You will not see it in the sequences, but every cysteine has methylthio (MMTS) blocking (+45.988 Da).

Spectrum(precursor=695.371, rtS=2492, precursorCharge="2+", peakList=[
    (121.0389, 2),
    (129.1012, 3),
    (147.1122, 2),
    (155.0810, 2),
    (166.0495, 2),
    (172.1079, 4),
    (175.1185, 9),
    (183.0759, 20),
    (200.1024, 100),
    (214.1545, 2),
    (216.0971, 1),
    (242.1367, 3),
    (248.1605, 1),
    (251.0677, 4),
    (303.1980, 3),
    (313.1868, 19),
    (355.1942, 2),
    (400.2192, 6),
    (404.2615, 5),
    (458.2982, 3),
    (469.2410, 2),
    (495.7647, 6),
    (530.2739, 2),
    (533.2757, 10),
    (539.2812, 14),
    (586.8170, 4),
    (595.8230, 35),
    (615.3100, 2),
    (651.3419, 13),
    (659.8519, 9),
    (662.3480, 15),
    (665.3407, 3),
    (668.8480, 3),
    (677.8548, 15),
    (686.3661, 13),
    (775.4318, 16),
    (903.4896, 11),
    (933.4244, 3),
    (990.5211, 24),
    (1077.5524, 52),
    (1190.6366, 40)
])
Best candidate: AQLSSQLEETKR (99%)
Modified residues: none | Elemental formula: C57H100N18O22 | Monoisotopic mass: 1388.7260 Da | Share of listed intensity explained: 87% | Bonds covered: 9 of 11 | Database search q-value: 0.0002 | Source protein: Myosin-3 (HPBE_LOCUS11362, A0A183FTG3) | Observed mass: 1388.727 Da
Labelled peaks:
| m/z | ion |
|---|---|
| 172.1079 | a2+ |
| 175.1185 | y1+ |
| 183.0759 | b2-NH3+ |
| 200.1024 | b2+ |
| 216.0971 | int SQ |
| 313.1868 | b3+ |
| 400.2192 | b4+ |
| 404.2615 | y3+ |
| 469.2410 | b5-H2O+ |
| 495.7647 | y8++ |
| 530.2739 | y9-H2O++ |
| 539.2812 | y9++ |
| 586.8170 | y10-H2O++ |
| 595.8230 | y10++ |
| 615.3100 | b6+ |
| 651.3419 | y11-NH3++ |
| 659.8519 | y11++ |
| 662.3480 | y5+ |
| 686.3661 | precursor-H2O++ |
| 775.4318 | y6+ |
| 903.4896 | y7+ |
| 990.5211 | y8+ |
| 1077.5524 | y9+ |
| 1190.6366 | y10+ |

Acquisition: The material is from Heligmosomoides polygyrus bakeri. The study compares the excretory-secretory proteins of Heligmosomoides polygyrus bakeri fourth-stage larvae, males and females, that developed in mice with dextran sulphate sodium-induced colitis or in untreated control mice. Larvae were collected six days after infection, cultured by sex, and their secreted proteins identified by LC-MS/MS. Recorded for this sample: material: excretory-secretory products; time: L4 stage (6 days post infection). The enzyme used for digestion was trypsin. Spectrometer: LTQ Orbitrap Elite.